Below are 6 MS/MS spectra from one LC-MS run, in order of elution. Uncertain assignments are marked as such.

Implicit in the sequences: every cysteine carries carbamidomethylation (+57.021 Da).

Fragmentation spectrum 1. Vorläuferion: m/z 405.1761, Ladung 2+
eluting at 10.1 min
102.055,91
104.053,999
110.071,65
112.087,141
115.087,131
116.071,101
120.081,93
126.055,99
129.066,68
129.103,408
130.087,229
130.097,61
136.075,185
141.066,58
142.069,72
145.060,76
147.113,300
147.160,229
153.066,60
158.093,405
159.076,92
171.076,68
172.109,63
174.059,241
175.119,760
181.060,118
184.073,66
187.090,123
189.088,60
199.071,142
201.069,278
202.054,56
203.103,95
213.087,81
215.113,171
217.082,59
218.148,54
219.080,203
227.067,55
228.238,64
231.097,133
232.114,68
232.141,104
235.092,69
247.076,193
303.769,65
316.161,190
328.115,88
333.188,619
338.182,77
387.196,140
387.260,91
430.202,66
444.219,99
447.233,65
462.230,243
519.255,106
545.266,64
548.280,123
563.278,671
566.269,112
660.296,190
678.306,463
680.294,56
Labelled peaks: 175.119 = y1 +R, 232.141 = y2 +G, 333.188 = y3 +T, 462.230 = y4 +E, 563.278 = y5 +T, 678.306 = y6 +D, 247.076 = b2 +MD, 158.093 = y1-NH3, 215.113 = y2-NH3, 316.161 = y3-NH3, 444.219 = y4-H2O, 545.266 = y5-H2O, 660.296 = y6-H2O, 219.080 = a2, 141.066 = int TG-H2O, 159.076 = int TG, 189.088 = int DT-CO, 199.071 = int DT-H2O, 203.103 = int TE-CO, 213.087 = int TE-H2O, 217.082 = int DT, 231.097 = int TE, 102.055 = imm E, 104.053 = imm M, 112.087 = imm R-NH3
Interpretation: MDTETGR (99%)
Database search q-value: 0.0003

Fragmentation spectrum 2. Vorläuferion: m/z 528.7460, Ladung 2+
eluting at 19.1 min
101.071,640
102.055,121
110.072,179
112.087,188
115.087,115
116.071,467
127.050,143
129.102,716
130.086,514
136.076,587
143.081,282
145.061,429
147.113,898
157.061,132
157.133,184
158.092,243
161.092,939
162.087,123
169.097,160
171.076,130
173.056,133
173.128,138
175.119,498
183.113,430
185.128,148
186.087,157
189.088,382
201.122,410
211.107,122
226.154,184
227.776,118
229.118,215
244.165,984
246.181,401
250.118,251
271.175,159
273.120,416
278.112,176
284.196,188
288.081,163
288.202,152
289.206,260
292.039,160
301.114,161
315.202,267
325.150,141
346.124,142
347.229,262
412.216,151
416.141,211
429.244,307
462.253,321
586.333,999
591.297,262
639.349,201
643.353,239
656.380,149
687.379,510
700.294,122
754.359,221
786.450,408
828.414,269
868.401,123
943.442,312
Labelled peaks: 147.113 = y1 +K, 246.181 = y2 +V, 347.229 = y3 +T, 462.253 = y4 +D, 591.297 = y5 +E, 754.359 = y6 +Y, 868.401 = y7 +N, 189.088 = b2 +TS, 129.102 = y1-H2O, 130.086 = y1-NH3, 171.076 = b2-H2O, 161.092 = a2, 346.124 = int EDT, 102.055 = imm E, 136.076 = imm Y
Interpretation: TSNYEDTVK (99%)
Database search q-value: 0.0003

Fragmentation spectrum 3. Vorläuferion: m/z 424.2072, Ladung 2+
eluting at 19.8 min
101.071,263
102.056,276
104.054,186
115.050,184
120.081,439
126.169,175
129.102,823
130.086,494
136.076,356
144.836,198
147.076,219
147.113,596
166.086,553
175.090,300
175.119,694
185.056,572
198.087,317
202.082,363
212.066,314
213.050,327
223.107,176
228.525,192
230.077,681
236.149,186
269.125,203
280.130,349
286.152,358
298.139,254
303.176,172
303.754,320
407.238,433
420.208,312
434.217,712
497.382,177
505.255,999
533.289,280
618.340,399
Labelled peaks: 175.119 = y1 +R, 303.176 = y2 +Q, 434.217 = y3 +M, 505.255 = y4 +A, 618.340 = y5 +I, 230.077 = b2 +DN, 286.152 = y2-NH3, 212.066 = b2-H2O, 213.050 = b2-NH3, 202.082 = a2, 101.071 = imm Q, 104.054 = imm M
Interpretation: DNIAMQR (99%)
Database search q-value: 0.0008

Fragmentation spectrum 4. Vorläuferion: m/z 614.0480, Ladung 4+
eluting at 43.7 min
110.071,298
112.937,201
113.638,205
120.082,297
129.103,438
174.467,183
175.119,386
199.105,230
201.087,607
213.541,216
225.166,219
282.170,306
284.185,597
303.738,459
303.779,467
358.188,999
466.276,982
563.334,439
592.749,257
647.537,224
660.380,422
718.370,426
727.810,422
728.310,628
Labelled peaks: 175.119 = y1 +R, 466.276 = y4 +PPP, 563.334 = y5 +P, 282.170 = y5²⁺, 660.380 = y6 +P, 727.810 = b14²⁺, 110.071 = imm H, 728.310 = b14²⁺+i
Interpretation: AAAGHDSEITRDDDIPEPPPPPR (60%); alternatively another sequence or form (40%)

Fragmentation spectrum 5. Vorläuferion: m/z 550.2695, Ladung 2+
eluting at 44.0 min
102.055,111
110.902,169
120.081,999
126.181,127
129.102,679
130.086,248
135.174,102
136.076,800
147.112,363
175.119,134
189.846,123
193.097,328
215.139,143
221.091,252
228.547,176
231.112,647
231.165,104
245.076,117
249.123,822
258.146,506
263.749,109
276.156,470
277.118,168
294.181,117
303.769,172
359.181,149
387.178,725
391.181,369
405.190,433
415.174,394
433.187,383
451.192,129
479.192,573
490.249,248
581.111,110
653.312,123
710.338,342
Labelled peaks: 147.112 = y1 +K, 276.156 = y2 +E, 391.181 = y3 +D, 490.249 = y4 +V, 653.312 = y5 +Y, 710.338 = y6 +G, 277.118 = b2 +EF, 129.102 = y1-H2O, 130.086 = y1-NH3, 258.146 = y2-H2O, 102.055 = a1, 249.123 = a2, 193.097 = int GY-CO, 221.091 = int GY, 245.076 = int DE, 120.081 = imm F, 136.076 = imm Y
Interpretation: EFLGYVDEK (99%)
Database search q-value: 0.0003

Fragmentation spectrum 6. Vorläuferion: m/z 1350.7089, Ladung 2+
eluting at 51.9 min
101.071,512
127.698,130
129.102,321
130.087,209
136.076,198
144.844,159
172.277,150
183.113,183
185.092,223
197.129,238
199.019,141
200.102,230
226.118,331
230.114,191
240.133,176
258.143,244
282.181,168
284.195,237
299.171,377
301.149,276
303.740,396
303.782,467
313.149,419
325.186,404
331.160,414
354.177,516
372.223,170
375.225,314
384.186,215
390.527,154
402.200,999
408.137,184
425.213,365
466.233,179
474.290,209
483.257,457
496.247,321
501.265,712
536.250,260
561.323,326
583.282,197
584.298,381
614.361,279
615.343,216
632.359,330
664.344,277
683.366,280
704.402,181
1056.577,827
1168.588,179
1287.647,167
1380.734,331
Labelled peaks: 375.225 = y3 +VEK, 474.290 = y4 +V, 561.323 = y5 +S, 632.359 = y6 +A, 1056.577 = y10, 1380.734 = y13 +PVQ, 331.160 = b3 +TTQ, 402.200 = b4 +A, 501.265 = b5 +V, 614.361 = b6 +I, 129.102 = y1-H2O, 130.087 = y1-NH3, 258.143 = y2-H2O, 615.343 = y6-NH3, 185.092 = b2-H2O, 313.149 = b3-H2O, 384.186 = b4-H2O, 483.257 = b5-H2O, 197.129 = int PV, 200.102 = int QA, 226.118 = int QP, 230.114 = int TQ, 284.195 = int AVI, 299.171 = int QAV, 301.149 = int TQA, 325.186 = int PVQ, 354.177 = int QPQ, 408.137 = int YED, 425.213 = int PQQA, 496.247 = int PQQAA, 583.282 = int PQQAAS, 101.071 = imm Q, 136.076 = imm Y
Interpretation: TTQAVIVSIYEDPVQPQQAASVVEK (90%)
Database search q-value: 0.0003

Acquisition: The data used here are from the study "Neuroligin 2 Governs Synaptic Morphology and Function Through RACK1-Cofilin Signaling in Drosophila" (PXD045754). The sample was prepared from Drosophila melanogaster. Experimental condition: extract: affinity pull-down. The digesting enzyme was trypsin. Which instrument and fragmentation? Q Exactive and HCD.